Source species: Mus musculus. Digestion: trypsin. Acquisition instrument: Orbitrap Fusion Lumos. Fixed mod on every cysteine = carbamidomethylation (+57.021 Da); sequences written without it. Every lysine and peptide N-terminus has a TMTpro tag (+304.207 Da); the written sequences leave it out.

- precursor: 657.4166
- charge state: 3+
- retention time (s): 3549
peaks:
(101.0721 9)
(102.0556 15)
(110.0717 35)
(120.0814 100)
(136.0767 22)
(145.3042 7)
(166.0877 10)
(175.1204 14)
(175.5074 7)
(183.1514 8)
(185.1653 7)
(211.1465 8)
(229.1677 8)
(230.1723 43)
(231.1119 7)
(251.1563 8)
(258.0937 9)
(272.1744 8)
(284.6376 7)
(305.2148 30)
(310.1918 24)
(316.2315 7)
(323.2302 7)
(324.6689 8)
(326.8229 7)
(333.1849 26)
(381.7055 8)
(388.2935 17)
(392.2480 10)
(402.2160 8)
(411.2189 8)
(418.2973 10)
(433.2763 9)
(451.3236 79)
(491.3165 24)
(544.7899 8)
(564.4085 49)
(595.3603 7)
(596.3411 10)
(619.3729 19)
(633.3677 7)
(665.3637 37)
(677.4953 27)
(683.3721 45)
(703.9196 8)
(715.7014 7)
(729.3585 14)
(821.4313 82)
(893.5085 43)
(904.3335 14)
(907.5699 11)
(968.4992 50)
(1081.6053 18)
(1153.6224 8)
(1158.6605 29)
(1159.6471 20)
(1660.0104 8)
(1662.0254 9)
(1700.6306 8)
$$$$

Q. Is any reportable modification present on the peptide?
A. No, nothing to report.

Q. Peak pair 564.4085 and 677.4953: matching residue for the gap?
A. The match is leucine or isoleucine (L/I): gap 113.0868, residue mass 113.0841.

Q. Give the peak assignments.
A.
y1 +K 451.3236
y2 +L 564.4085
y3 +I 677.4953
b1 +S 392.2480
b2 +V 491.3165
b3 +Q 619.3729
b5 +SD 821.4313
b6 +F 968.4992
b7 +L 1081.6053
imm. Q 101.0721
imm. F 120.0814
tag ion 305.2148

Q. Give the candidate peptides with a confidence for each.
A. SVQSDFLLVILK
Probability correct: 99%

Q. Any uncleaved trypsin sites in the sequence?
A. Zero missed sites.

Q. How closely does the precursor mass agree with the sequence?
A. The calculated value is m/z 657.4109, and the resulting error is +8.7 ppm.

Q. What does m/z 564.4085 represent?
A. The peak at m/z 564.4085 is assigned to y2, which represents the last 2 residues (LK), charge 1+.